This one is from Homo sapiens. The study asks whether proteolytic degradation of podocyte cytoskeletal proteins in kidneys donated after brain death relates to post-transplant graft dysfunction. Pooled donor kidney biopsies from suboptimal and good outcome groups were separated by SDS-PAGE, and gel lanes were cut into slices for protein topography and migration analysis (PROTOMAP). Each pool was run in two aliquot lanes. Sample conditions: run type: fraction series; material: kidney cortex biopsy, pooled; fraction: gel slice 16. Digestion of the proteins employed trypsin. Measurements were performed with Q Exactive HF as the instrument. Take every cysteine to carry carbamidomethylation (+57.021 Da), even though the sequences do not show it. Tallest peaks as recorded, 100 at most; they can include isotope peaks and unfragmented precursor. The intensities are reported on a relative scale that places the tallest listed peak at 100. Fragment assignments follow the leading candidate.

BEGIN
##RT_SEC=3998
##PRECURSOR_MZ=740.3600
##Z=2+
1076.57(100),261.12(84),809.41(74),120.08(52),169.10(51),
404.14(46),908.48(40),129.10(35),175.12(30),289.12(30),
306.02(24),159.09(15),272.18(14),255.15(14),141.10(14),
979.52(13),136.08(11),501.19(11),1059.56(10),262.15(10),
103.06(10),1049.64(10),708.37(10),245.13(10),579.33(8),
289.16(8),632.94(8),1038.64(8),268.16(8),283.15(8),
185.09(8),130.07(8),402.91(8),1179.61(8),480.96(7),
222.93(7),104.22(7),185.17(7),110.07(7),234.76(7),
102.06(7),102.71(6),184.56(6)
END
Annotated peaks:
Imm-E 102.06
Imm-F 120.08
Imm-Y 136.08
internal PA-CO 141.10
internal PA 169.10
y1 175.12
a2 261.12
internal PAV 268.16
b2 289.12
b3 404.14
b4 501.19
y4 579.33
y5 708.37
y6 809.41
y7 908.48
y8 979.52
y9-NH3 1059.56
y9 1076.57
First choice: [Delta:H(2)C(2)]-DFDPAVTEYIQR
Assignment confidence: probable, 85%
Matched intensity: 70% | Backbone bonds with an ion: 8 of 11 | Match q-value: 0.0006 | Protein: Fructose-1,6-bisphosphatase 1 (FBP1, P09467) | Precursor neutral mass: 1478.705 Da | Stretches of unproven order: D1-F2, Y9-Q11